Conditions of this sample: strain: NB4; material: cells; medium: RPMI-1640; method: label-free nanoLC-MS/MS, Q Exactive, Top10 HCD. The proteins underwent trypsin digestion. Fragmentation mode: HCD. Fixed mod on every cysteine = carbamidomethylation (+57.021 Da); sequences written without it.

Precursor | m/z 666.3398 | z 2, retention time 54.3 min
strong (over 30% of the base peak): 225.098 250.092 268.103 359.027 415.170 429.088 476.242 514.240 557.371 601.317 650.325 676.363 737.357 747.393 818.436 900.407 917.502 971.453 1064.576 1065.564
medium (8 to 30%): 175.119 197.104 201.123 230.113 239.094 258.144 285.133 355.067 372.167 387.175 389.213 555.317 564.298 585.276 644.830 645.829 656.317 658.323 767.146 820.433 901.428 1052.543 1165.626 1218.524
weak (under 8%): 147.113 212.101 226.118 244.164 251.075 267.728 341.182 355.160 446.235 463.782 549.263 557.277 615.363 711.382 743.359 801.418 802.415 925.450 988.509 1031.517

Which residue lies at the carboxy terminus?
Lysine (K)

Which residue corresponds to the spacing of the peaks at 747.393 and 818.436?
That is a gap of 71.043, so it matches alanine (A) (residue mass 71.037).

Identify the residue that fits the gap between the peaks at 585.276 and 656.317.
A residue mass of 71.037, that of alanine (A), matches the observed gap of 71.041.

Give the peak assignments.
y1+ at 147.11, internal SL at 201.12, internal AAS-H2O at 212.10, internal AAS at 230.11, b2-H2O+ at 250.09, y2-NH3+ at 258.14, b2+ at 268.10, internal HF at 285.13, a3+ at 387.18, y3+ at 389.21, b3+ at 415.17, y4+ at 476.24, b4+ at 514.24, a5+ at 557.28, b5+ at 585.28, y11++ at 601.32, b6+ at 656.32, y6+ at 676.36, y7+ at 747.39, y8-NH3+ at 801.42, y8-NH3+ isotope at 802.42, y8+ at 818.44, y9+ at 917.50, b9-H2O+ at 925.45, y10+ at 1064.58

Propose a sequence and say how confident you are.
[+43.0058]-SHFVAASLSNQK (prob. 99%)

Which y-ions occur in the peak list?
y1, y3, y4, y6, y7, y8, y9, y10 and y11.

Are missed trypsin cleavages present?
Zero.

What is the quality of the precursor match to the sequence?
The m/z should be 666.3388 in theory, so the error is +1.6 ppm.

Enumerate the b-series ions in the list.
b2, b3, b4, b5 and b6.